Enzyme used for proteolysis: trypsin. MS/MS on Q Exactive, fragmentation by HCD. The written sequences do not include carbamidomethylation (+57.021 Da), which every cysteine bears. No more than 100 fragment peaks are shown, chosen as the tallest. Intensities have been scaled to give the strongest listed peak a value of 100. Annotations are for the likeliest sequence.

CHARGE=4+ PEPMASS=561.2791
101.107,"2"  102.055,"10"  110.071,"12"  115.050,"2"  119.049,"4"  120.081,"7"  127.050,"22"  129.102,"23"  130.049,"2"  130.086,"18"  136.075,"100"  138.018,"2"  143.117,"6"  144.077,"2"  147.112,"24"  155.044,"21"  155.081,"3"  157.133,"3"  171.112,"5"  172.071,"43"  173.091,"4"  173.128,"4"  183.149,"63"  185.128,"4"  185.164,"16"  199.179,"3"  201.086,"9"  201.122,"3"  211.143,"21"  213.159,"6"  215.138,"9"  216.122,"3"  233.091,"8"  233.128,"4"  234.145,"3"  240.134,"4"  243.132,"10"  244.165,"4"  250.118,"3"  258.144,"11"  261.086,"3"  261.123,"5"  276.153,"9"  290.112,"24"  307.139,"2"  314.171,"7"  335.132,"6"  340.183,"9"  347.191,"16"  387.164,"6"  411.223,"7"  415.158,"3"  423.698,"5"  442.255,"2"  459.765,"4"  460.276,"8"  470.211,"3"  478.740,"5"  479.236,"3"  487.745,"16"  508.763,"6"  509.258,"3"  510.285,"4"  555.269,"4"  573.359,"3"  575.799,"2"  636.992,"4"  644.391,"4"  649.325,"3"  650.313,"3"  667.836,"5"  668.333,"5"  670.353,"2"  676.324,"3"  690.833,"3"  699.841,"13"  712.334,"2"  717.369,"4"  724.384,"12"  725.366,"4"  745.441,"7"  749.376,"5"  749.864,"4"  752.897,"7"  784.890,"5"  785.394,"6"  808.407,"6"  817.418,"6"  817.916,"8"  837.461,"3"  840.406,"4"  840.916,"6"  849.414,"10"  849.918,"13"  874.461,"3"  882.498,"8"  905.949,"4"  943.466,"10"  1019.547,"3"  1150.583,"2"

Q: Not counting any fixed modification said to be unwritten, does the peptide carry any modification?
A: Yes, list oxidation on M10.

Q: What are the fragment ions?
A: 101.107 is imm K, 102.055 is imm E, 110.071 is imm H, 129.102 is y1-H2O, 130.086 is y1-NH3, 136.075 is imm Y, 143.117 is int(AV-CO), 144.077 is a2, 147.112 is y1, 155.044 is b2-NH3, 155.081 is int(TA-H2O), 157.133 is int(AL-CO), 171.112 is int(AV), 172.071 is b2, 173.091 is int(TA), 173.128 is int(VT-CO), 183.149 is int(PI-CO), 185.128 is int(AL), 201.086 is int(EA), 201.122 is int(VT), 211.143 is int(PI), 215.138 is int(IE-CO), 233.128 is int(YP-CO), 243.132 is int(IE), 258.144 is y2-H2O, 261.123 is int(YP), 276.153 is y2, 307.139 is a3, 314.171 is int(IEA), 335.132 is b3, 340.183 is int(PIE), 347.191 is y3, 411.223 is int(PIEA), 415.158 is b4-NH3, 442.255 is y4-H2O, 460.276 is y4, 510.285 is y9++, 573.359 is y5, 575.799 is y10++, 644.391 is y6, 649.325 is y11++, 690.833 is y12-H2O++, 699.841 is y12++, 745.441 is y7, 749.376 is y13++, 752.897 is y14-CH4SO++, 784.890 is y14++, 785.394 is y14++ M+1, 817.418 is y15-CH4SO++, 817.916 is y15-CH4SO++ M+1, 840.406 is y15-H2O++, 840.916 is y15-NH3++, 849.414 is y15++, 849.918 is y15++ M+1, 882.498 is y8, 905.949 is y16++, 1019.547 is y9, 1150.583 is y10

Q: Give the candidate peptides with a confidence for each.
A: GNYPIEAVTM[Oxidation]MHHTALLAEK (probable, 85%) or GNYPIEAVTMM[Oxidation]HHTALLAEK (unlikely, 10%)
Positional isomers that this scan does not fully resolve.

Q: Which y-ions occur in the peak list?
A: y1, y2, y3, y4, y5, y6, y7, y8, y9, y10, y11, y12, y13, y14, y15 and y16.